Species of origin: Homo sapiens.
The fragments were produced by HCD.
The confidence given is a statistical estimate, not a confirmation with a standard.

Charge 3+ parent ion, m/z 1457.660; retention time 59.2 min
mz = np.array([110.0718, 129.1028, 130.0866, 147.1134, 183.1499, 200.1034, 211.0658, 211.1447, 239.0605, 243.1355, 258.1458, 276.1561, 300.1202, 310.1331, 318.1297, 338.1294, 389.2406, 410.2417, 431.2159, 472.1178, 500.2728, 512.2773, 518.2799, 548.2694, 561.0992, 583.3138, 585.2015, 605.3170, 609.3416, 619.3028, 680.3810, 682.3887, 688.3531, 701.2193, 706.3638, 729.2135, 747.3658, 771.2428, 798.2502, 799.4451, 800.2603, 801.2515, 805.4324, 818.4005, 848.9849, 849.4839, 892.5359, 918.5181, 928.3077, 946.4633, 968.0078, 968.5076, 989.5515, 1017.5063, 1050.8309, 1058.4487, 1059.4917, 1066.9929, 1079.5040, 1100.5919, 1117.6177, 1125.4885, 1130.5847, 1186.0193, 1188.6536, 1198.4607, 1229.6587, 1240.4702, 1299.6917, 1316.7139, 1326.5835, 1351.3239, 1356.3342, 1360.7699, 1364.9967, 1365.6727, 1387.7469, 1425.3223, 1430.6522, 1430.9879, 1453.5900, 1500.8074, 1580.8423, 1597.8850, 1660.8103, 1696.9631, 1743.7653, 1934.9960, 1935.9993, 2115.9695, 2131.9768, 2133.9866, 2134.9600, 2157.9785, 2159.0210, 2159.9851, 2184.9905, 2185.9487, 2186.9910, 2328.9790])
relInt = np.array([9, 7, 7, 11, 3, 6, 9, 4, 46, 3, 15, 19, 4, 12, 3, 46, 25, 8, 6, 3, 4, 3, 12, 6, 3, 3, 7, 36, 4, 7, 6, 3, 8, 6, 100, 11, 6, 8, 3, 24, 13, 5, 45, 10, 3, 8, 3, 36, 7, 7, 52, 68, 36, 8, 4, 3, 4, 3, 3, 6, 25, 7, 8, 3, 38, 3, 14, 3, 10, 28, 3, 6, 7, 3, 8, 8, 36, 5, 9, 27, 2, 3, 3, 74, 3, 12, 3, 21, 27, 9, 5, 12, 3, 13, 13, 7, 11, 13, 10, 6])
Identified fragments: 147.1134 = y(1) +K, 276.1561 = y(2) +E, 389.2406 = y(3) +L, 518.2799 = y(4) +E, 605.3170 = y(5) +S, 706.3638 = y(6) +T, 805.4324 = y(7) +V, 918.5181 = y(8) +L, 989.5515 = y(9) +A, 1117.6177 = y(10) +Q, 1188.6536 = y(11) +A, 1316.7139 = y(12) +Q, 1387.7469 = y(13) +A, 1597.8850 = y(15) +PL, 799.4451 = y(15)(2+), 1696.9631 = y(16) +V, 848.9849 = y(16)(2+), 129.1028 = y(1)-H2O, 130.0866 = y(1)-NH3, 258.1458 = y(2)-H2O, 500.2728 = y(4)-H2O, 688.3531 = y(6)-H2O, 1100.5919 = y(10)-NH3, 1299.6917 = y(12)-NH3, 183.1499 = internal PL-CO, 200.1034 = internal QA, 211.1447 = internal PL, 243.1355 = internal IE, 300.1202 = internal TSE-H2O, 318.1297 = internal TSE, 410.2417 = internal PLAQ, 431.2159 = internal TSEL, 609.3416 = internal PLAQAQ, 110.0718 = imm. H
Assignment: [Carbamyl]-SC[Carbamidomethyl]C[Carbamidomethyl]EDSQASMKQVHQC[Carbamidomethyl]IERC[Carbamidomethyl]HVPLAQAQALVTSELEK
Posterior probability: 0.90
Monoisotopic mass: 4369.9970 Da; Explained intensity: 50%; Backbone bonds with an ion: 15 of 36; From protein: Protein FAM136A (FAM136A, Q96C01); Protein positions: 38-74; Observed mass: 4369.958 Da